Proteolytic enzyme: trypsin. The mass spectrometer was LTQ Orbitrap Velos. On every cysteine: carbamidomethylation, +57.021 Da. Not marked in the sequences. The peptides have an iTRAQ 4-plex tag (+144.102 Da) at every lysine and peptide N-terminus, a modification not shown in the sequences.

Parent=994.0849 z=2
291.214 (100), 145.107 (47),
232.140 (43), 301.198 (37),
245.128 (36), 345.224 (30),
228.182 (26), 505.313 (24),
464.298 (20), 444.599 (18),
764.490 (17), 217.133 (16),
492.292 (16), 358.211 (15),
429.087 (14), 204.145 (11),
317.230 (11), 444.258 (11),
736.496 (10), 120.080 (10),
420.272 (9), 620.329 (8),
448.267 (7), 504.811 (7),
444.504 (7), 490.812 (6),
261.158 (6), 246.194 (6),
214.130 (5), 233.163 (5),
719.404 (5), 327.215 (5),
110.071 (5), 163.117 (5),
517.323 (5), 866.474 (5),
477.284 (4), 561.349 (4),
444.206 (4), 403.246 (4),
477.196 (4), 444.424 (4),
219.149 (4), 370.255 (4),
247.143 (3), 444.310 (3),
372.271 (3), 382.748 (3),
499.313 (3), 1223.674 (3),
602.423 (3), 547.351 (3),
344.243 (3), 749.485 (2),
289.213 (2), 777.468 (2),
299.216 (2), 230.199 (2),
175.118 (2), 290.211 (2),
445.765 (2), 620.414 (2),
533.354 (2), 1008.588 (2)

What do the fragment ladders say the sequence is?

The 2+ precursor at m/z 994.0849 corresponds to a neutral mass of 1986.155 Da.

Starting from water plus a proton (19.018), the y series reads from the C-terminus:
y1 291.214: +272.196 = K(+144.10)
y3 505.313: +214.099 = possibly D + V
y4 620.329: +115.016 = D
y5 719.404: +99.075 = V
y6 866.474: +147.070 = F
y(n) 1223.674: +357.200 = a gap, left open
From: last y ion; to: whole peptide (MH+); difference: 763.49 = a gap, left open

b-ion ladder, read starting at the N-terminus, from a single proton (1.007):
b1 232.140: +231.133 = S with the terminal +144.10
b2 345.224: +113.084 = L/I
b3 492.292: +147.068 = F
b4 764.490: +272.198 = K(+144.10)

Combined: SLFK<357.200>FVD<214.099>K. These steps give only the mass of each gap. Any L could be I.

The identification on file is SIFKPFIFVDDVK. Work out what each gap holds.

357.200 Da is PFI, whose residues add up to 357.205.
214.099 Da is DV, whose residues add up to 214.095.
The peptide's calculated mass is 1986.156 Da.

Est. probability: 0.99
Ion assignments: Imm-F (120.080) | intact tag (145.107) | a1 (204.145) | internal-PF-28 (217.133) | internal-FV-28 (219.149) | b1 (232.140) | internal-IF-28 (233.163) | internal-PF (245.128) | internal-FV (247.143) | internal-IF (261.158) | y1 (291.214) | a2 (317.230) | b2-18 (327.215) | b2 (345.224) | internal-PFI (358.211) | internal-KP (370.255) | y2-18 (372.271) | internal-FK (420.272) | a3 (464.298) | internal-FVDD (477.196) | b3 (492.292) | b6(2+) (504.811) | y3 (505.313) | internal-FKP (517.323) | internal-IFK (533.354) | b7(2+) (561.349) | y4 (620.329) | y5 (719.404) | a4 (736.496) | b4 (764.490) | y6 (866.474) | y9 (1223.674)